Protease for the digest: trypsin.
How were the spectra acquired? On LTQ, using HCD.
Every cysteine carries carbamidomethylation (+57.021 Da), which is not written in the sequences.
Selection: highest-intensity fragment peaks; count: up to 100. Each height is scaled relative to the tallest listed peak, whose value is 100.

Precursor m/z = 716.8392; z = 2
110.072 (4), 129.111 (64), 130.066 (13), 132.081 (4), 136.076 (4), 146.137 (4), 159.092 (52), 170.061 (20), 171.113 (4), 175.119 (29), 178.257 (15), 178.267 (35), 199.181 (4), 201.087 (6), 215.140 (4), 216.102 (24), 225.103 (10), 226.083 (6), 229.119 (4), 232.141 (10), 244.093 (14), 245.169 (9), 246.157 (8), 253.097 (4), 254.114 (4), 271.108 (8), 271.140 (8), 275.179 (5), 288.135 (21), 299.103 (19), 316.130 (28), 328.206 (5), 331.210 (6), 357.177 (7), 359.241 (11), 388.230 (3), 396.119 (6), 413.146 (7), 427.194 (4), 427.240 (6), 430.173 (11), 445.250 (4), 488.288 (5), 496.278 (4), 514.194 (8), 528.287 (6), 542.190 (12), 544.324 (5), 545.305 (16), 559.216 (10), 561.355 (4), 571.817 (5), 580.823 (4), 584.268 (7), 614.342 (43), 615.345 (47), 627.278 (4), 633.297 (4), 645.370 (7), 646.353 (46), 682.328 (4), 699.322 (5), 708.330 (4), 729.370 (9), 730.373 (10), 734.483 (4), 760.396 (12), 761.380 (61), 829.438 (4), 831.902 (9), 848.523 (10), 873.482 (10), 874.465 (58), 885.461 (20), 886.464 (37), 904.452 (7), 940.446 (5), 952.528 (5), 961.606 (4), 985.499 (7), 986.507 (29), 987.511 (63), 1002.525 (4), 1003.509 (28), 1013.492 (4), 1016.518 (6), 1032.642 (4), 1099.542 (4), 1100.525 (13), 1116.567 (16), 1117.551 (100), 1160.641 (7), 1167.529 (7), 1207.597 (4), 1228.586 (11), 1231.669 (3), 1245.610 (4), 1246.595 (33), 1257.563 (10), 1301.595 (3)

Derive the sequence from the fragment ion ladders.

Given a precursor m/z of 716.8392 and a charge of 2+, the neutral mass equals 1431.664 Da.

Take water plus a proton (19.018) as the start and read the y series from the C-terminus:
y1 175.119: +156.101 = R
y2 246.157: +71.038 = A
y3 359.241: +113.084 = L/I
y4 488.288: +129.047 = perhaps E
y5 545.305: +57.017 = G
y6 646.353: +101.048 = T
y7 761.380: +115.027 = D
y8 874.465: +113.085 = L/I
y9 1003.509: +129.044 = E
y10 1117.551: +114.042 = N
y11 1246.595: +129.044 = E
Last y ion to whole peptide (MH+): 186.08 = W

The b-ion series, read from the N-terminus, with a start of 1.007 (one proton):
b2 316.130: +315.123 = a mass that would fit E + W
b3 430.173: +114.043 = N
b4 559.216: +129.043 = E

Putting the steps together: WENELDTG{129.047}LAR. This is not a full sequence. L is written for L/I.

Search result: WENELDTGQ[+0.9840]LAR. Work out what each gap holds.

Gap 129.047 -> Q[+0.9840] (129.043)
The peptide's calculated mass is 1431.663 Da.

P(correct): 0.99
Interpreted peaks: 175.12 is y1+ | 246.16 is y2+ | 359.24 is y3+ | 488.29 is y4+ | 545.31 is y5+ | 646.35 is y6+ | 761.38 is y7+ | 874.47 is y8+ | 1003.51 is y9+ | 1117.55 is y10+ | 1246.60 is y11+ | 316.13 is b2+ | 430.17 is b3+ | 559.22 is b4+ | 985.50 is y9-H2O+ | 1099.54 is y10-H2O+ | 1100.53 is y10-NH3+ | 1228.59 is y11-H2O+ | 413.15 is b3-NH3+ | 542.19 is b4-NH3+ | 288.14 is a2+ | 708.33 is precursor-NH3++ | 226.08 is internal EN-H2O | 229.12 is internal LD | 244.09 is internal EN | 357.18 is internal NEL | 159.09 is immonium W